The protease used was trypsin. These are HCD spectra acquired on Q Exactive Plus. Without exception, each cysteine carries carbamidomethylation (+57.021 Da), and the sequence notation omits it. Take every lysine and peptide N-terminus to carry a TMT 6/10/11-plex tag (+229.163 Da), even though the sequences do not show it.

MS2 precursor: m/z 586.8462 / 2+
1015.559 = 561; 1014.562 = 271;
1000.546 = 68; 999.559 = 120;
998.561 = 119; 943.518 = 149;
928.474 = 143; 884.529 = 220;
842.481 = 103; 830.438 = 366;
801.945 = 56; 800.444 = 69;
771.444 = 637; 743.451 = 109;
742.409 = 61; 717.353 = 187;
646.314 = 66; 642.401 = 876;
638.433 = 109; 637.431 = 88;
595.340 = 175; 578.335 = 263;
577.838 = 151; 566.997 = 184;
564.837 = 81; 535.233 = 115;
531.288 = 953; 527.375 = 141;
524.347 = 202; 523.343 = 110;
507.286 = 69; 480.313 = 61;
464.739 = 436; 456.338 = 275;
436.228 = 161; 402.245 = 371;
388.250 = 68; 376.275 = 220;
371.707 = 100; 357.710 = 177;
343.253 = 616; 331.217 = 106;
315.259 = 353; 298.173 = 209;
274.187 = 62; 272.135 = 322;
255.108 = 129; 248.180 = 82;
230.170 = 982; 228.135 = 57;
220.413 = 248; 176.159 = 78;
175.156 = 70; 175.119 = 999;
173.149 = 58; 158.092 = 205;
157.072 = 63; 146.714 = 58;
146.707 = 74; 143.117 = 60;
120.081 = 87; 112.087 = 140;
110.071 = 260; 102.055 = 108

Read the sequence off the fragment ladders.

Precursor m/z 586.8462 at 2+ works out to 1171.678 Da neutral mass.

For the y series, read from the C-terminus and start from water plus a proton (19.018):
y1 175.119: +156.101 = R
y3 402.245: +227.126 = possibly A + R, or L/I + N, or Q + V (order not shown)
y4 531.288: +129.043 = E
y5 646.314: +115.026 = D
y6 717.353: +71.039 = A
y7 830.438: +113.085 = L/I
Delta mass, final y ion to intact peptide (MH+): 342.25 = L/I with the terminal +229.16

For the b series, read from the N-terminus and start from a proton (1.007):
b1 343.253: +342.246 = L/I with the terminal +229.16
b2 456.338: +113.085 = L/I
b3 527.375: +71.037 = A
b4 642.401: +115.026 = D
b5 771.444: +129.043 = E
b6 884.529: +113.085 = L/I
Mass difference, last b ion to MH+ minus H2O: 270.15 = possibly N + R (order not shown)

Across the two ladders, b 884.529 to the complement of y 175.119: 114.04 = N

The matched sequence, LLADEINR, has a theoretical mass of 1171.676 Da. The mass differences alone cannot distinguish L from I.

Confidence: 0.99
Explained peaks: 102.055 -> immonium E, 112.087 -> immonium R-NH3, 158.092 -> y1-NH3, 175.119 -> y1, 228.135 -> int. IN, 230.170 -> tag ion, 272.135 -> y2-NH3, 315.259 -> a1, 343.253 -> b1, 402.245 -> y3, 456.338 -> b2, 527.375 -> b3, 531.288 -> y4, 577.838 -> precursor-H2O++, 578.335 -> precursor-NH3++, 642.401 -> b4, 646.314 -> y5, 717.353 -> y6, 743.451 -> a5, 771.444 -> b5, 830.438 -> y7, 884.529 -> b6